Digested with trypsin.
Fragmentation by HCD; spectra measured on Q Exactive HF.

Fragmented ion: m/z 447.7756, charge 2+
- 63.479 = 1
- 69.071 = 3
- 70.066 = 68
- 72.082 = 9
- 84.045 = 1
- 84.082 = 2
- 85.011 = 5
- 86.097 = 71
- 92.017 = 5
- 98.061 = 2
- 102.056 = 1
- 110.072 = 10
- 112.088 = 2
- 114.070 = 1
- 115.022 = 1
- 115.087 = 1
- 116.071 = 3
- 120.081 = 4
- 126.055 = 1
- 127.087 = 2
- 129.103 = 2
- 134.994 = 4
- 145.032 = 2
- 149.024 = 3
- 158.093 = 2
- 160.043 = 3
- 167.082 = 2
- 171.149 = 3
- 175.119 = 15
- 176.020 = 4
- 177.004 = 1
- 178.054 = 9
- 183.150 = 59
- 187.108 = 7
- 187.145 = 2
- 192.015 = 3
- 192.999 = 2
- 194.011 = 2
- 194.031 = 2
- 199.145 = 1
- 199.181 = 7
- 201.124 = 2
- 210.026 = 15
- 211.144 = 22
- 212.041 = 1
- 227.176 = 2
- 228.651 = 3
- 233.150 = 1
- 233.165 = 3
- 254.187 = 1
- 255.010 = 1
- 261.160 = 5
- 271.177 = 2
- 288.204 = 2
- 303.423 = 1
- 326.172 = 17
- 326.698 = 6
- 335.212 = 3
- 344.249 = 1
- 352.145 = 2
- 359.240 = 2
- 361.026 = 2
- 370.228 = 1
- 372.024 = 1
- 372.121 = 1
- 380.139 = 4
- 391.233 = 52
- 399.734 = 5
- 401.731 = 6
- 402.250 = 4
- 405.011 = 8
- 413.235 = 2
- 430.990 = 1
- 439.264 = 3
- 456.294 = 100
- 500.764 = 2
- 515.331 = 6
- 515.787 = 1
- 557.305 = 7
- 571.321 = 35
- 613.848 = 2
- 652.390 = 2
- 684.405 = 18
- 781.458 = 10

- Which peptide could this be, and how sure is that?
  IPIDPAIR
Estimated confidence: confident

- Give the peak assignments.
  70.066 imm P
86.097 imm L/I
112.088 imm R-NH3
158.093 y1-NH3
175.119 y1
183.150 a2
211.144 b2
228.651 y4 2+
271.177 y2-NH3
288.204 y2
326.172 internal PID
359.240 y3
391.233 y7 2+
456.294 y4
571.321 y5
684.405 y6
781.458 y7

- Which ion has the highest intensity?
  For m/z 456.294, the assignment is y4: the last 4 residues (PAIR), charge 1+.

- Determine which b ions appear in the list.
  b2.

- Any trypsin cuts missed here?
  No.